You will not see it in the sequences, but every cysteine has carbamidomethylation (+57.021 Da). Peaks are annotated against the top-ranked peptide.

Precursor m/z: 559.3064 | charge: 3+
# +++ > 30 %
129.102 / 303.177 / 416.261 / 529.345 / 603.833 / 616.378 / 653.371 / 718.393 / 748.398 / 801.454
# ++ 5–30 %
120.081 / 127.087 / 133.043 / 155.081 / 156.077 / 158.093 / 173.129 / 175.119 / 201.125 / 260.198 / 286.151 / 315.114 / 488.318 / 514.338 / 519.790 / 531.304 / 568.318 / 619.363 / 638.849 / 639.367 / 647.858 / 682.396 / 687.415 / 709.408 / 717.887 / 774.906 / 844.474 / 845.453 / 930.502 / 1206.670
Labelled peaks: 488.318: y4, 619.363: y5 +M, 748.398: y6 +E, 129.102: b2++ +KK, 201.125: y2-H2O
Ranked matches:
  KKSLEDQVEMLRTV 0.90
Modified residues: none
Calculated monoisotopic mass: 1674.8975 Da
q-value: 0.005
Protein: Glucosidase 2 subunit beta (PRKCSH, P14314)
Likely also present: KKGTVLCGPPPAVENASLIGAR, charge 4, m/z 559.56; its peaks: 175.119: y1, 303.177: y3, 416.261: y4, 514.338: b5, 529.345: y5, 616.378: y6, 687.415: y7, 801.454: y8, 844.474: b8, 930.502: y9, 1206.670: b12

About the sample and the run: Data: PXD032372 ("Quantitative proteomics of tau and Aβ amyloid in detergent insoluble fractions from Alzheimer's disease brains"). Sample: Homo sapiens. Sample conditions: material: frontal cortex; clinical group: Alzheimer's disease. The enzyme used for digestion was Lys-N. Recorded with HCD fragmentation (instrument: Orbitrap Eclipse).